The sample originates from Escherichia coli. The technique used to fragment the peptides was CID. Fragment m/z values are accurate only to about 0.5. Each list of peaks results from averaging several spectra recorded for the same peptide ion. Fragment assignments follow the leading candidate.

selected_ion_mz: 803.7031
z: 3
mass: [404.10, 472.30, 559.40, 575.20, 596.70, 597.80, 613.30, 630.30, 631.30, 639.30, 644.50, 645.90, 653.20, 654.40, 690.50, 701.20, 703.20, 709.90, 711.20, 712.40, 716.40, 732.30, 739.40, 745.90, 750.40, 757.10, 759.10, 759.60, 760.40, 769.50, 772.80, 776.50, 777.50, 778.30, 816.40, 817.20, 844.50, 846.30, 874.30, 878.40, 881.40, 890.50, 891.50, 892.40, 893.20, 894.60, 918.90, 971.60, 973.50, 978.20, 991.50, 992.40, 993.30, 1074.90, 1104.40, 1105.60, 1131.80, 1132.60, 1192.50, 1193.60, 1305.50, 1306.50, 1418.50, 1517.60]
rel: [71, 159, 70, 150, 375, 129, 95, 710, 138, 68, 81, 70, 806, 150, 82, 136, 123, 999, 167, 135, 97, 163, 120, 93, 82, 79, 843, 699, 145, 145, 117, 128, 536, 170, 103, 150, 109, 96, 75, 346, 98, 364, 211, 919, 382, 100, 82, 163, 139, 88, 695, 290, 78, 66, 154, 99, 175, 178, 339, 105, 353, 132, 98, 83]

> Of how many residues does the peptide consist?
20 amino acid residues.

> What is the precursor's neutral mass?
Neutral mass = 3 × (m/z − 1.00728) = 2408.087 Da.

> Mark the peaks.
404.10: y3
630.30: y5
777.50: y6
892.40: y7
991.50: y8
575.20: b5
703.20: b6
1192.50: b10
596.70: b10²⁺
1305.50: b11
653.20: b11²⁺
1418.50: b12
1517.60: b13
759.10: b13²⁺
817.20: b14²⁺
890.50: b15²⁺
613.30: y5-NH3
874.30: y7-H2O
1104.40: b9-NH3
750.40: b13-H2O²⁺
881.40: b15-H2O²⁺
631.30: y5 isotope
1105.60: b9-NH3 isotope
1193.60: b10 isotope
1306.50: b11 isotope

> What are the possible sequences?
ADM(ox)LQQEC(cam)EALLVDFPEQEK (99%)

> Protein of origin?
Lipoate-protein ligase A (lplA, P32099), residues 305 to 324.

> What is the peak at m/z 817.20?
m/z 817.20 is due to b14²⁺, that is, the first 14 residues (ADMLQQECEALLVD), charge 2+.

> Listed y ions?
y3, y5, y6, y7 and y8.

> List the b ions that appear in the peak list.
b5, b6, b10, b11, b12, b13, b14 and b15.